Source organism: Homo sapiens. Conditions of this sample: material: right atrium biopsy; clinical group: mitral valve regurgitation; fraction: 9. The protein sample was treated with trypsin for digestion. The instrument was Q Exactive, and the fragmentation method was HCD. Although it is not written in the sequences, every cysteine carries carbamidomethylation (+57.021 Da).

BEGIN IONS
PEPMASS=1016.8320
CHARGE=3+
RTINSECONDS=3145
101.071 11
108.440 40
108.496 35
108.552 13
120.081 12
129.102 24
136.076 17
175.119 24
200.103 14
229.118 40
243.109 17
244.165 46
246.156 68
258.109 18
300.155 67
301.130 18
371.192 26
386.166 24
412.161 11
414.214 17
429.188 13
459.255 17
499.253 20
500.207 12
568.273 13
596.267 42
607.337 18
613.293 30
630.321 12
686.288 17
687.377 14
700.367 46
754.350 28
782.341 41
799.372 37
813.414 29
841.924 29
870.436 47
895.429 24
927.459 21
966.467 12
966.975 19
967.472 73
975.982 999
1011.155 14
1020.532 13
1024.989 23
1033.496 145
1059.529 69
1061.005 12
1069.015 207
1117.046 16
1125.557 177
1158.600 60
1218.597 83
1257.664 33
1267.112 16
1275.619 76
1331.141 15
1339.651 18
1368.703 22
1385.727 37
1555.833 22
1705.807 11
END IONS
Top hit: IDAAQNWLADPNGGPEGEEQIRGALAEAR
How sure: very high
Modified residues: none
Error: +1.5 ppm
Bonds covered: 18 of 28
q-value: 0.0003
Source protein: Vinculin (VCL, P18206)
Location: 388-416
Precursor neutral mass: 3047.474 Da
Order not shown by the fragments: I1-D2, P15-E16, G17-E18, E19-R22, G23-E27
Identified fragments: imm. Q = 101.07, y1+ = 175.12, int(AQ) = 200.10, b2+ = 229.12, int(QN) = 243.11, y2+ = 246.16, int(EQ) = 258.11, b3+ = 300.16, int(NW) = 301.13, b4+ = 371.19, int(DAAQ) = 386.17, int(NWL) = 414.21, int(QNW) = 429.19, b5+ = 499.25, b6-NH3+ = 596.27, y11++ = 607.34, b6+ = 613.29, y7+ = 687.38, y13++ = 700.37, b7-NH3+ = 782.34, b7+ = 799.37, y15++ = 813.41, y16++ = 841.92, y17++ = 870.44, b8-NH3+ = 895.43, y18++ = 927.46, b9-NH3+ = 966.47, y19-H2O++ = 966.98, y19-NH3++ = 967.47, y19++ = 975.98, prec-NH3+++ = 1011.16, y20-NH3++ = 1024.99, y20++ = 1033.50, y21++ = 1069.02, y22-NH3++ = 1117.05, y22++ = 1125.56, y23++ = 1218.60, y24-NH3++ = 1267.11, y24++ = 1275.62, y25-NH3++ = 1331.14, y25++ = 1339.65